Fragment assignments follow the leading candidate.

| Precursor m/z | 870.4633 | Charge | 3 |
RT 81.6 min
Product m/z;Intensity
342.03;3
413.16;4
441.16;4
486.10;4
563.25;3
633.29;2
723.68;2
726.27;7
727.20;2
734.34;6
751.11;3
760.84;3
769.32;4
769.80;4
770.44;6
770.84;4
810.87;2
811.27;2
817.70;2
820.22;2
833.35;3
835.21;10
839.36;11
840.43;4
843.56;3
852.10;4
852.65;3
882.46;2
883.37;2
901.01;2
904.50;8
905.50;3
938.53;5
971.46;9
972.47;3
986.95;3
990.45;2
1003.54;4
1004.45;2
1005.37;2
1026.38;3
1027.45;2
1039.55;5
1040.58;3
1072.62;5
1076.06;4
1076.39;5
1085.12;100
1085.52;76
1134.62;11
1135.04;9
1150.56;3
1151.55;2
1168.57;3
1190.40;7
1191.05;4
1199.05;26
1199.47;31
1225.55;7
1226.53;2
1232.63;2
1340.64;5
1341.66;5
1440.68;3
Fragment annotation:
971.46,y9
1072.62,y10
901.01,y16++
1085.12,y20++
1134.62,y21++
1199.47,y22++
441.16,b4
938.53,b9
1039.55,b10
972.47,y9 isotope
1040.58,b10 isotope
Possible identities:
1) VLEVPVTAETHFTLTPQSLEAAQK 90%
Error: -2.6 ppm
Bond coverage: 8 of 23
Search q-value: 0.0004

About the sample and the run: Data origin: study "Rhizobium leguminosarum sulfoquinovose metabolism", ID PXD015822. organism=Rhizobium cf. leguminosarum. Conditions of this sample: material: whole cell lysate; treatment: sulfoquinovose. The protease here was trypsin. Acquired on LTQ Orbitrap Elite with CID. Fragment m/z values are accurate only to about 0.5.